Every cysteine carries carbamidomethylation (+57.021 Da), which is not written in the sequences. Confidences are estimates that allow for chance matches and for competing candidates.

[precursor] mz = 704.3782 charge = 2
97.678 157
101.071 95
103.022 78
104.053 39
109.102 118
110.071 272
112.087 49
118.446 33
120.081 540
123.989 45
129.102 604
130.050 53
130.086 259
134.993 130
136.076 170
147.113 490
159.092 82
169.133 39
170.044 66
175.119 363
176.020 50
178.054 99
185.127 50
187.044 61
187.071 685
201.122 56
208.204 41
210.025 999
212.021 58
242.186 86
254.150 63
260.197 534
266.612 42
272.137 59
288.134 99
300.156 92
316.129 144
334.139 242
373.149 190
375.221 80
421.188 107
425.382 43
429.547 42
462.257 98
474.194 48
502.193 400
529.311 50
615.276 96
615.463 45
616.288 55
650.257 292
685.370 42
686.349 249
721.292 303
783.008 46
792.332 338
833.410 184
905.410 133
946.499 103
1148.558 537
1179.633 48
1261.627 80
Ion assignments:
147.113 → y1
260.197 → y2
375.221 → y3
462.257 → y4
272.137 → b2
686.349 → b6
833.410 → b7
946.499 → b8
1148.558 → b10
1261.627 → b11
129.102 → y1-H2O
130.086 → y1-NH3
242.186 → y2-H2O
112.087 → imm(R-NH3)
120.081 → imm(F)
Putative IDs:
1. RDTAIEFLSDLK: 99%
Monoisotopic mass: 1406.7405 Da; Mass error: +0.9 ppm; Bonds covered: 7 of 11; Source protein: Uncharacterized protein (LtaPh_3665300, A0A640L1S8); Taxon: Leishmania tarentolae; Residues whose order the peaks leave open: R1-D2, T3-E6

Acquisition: Organisms in this study: Leishmania tarentolae and Trypanosoma cruzi cruzi. Cryo-EM study of mitoribosomes purified from the kinetoplastid parasites Leishmania tarentolae and Trypanosoma cruzi. Proteomics of the purified mitoribosome samples identifies their protein composition. The two species are analysed separately, without a treatment comparison. Peptides were generated by digestion with trypsin. These are HCD spectra acquired on Q Exactive.